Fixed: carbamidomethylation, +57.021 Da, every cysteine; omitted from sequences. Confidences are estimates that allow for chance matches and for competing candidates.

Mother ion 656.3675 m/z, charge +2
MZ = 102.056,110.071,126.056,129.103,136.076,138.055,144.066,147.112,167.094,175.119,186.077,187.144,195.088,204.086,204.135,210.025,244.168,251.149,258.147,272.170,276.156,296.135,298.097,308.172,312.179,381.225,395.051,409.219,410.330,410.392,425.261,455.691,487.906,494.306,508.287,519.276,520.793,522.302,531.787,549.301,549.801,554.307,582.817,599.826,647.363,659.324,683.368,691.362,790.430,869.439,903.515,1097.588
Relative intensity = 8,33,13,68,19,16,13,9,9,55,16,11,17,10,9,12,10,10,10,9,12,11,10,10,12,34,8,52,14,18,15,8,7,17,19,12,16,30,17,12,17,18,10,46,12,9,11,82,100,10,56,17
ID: ITGHLVHELHR
ID confidence: 0.99
Calculated mass: 1310.7208 Da
Mass error: -0.2 ppm
Explained intensity: 64%
Order not fixed by the main ion series: none
Ion assignments: 790.430 y6, 691.362 y5, 903.515 y7, 175.119 y1, 409.219 b4, 599.826 y10 2+, 381.225 a4, 110.071 Imm-H, 522.302 b5, 554.307 y4, 494.306 a5, 195.088 internal-GH, 1097.588 y9, 520.793 y8 2+, 425.261 y3, 312.179 y2, 549.301 y9 2+, 647.363 p-H2O 2+, 296.135 internal-TGH, 187.144 a2, 308.172 internal-GHL, 251.149 internal-HL, 244.168 a3, 167.094 internal-GH-CO, 102.056 Imm-E

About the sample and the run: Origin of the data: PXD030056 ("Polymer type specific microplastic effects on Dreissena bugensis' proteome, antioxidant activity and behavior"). The analysed material came from Dreissena rostriformis bugensis. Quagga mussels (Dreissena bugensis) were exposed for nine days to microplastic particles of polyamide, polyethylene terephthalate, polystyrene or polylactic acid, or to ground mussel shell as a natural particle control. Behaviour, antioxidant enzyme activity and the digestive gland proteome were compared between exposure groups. Conditions of this sample: material: digestive gland. Enzyme: trypsin. Acquired on Q Exactive HF-X.